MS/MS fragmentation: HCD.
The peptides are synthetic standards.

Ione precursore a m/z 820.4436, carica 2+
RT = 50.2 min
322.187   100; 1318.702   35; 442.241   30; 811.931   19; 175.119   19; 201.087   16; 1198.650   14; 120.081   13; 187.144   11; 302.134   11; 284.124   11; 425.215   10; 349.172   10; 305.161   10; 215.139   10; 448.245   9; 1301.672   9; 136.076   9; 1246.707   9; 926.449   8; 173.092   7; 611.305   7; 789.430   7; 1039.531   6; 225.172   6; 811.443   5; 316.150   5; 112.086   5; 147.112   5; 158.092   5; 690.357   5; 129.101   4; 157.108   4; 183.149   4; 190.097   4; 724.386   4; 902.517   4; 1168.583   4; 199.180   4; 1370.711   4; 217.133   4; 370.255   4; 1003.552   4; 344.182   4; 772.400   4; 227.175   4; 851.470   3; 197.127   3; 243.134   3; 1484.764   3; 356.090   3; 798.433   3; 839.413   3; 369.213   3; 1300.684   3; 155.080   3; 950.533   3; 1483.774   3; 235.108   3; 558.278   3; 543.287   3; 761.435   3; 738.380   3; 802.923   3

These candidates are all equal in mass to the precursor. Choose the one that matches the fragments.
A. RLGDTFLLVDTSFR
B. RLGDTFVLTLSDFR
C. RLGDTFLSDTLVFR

Option B: RLGDTFVLTLSDFR. Matches (b and y ions) = 10 for A, 15 for B and 10 for C.

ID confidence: 0.99
Labelled peaks: 322.187 (y2); 1318.702 (b12); 442.241 (b4); 811.931 (precursor-NH3²⁺); 175.119 (y1); 1198.650 (y10); 120.081 (F immonium); 187.144 (internal LT-CO); 425.215 (b4-NH3); 305.161 (y2-NH3); 215.139 (internal LT); 1301.672 (b12-NH3); 789.430 (b7); 811.443 (precursor-H2O²⁺); 316.150 (internal LSD); 112.086 (R-NH3 immonium); 158.092 (y1-NH3); 690.357 (b6); 157.108 (y1-H2O); 724.386 (b13-H2O²⁺); 902.517 (b8); 1370.711 (y12); 1003.552 (b9); 772.400 (b7-NH3); 851.470 (y7); 197.127 (internal LT-H2O); 1300.684 (b12-H2O); 950.533 (y8); 1483.774 (y13); 543.287 (b5); 761.435 (a7); 738.380 (y6)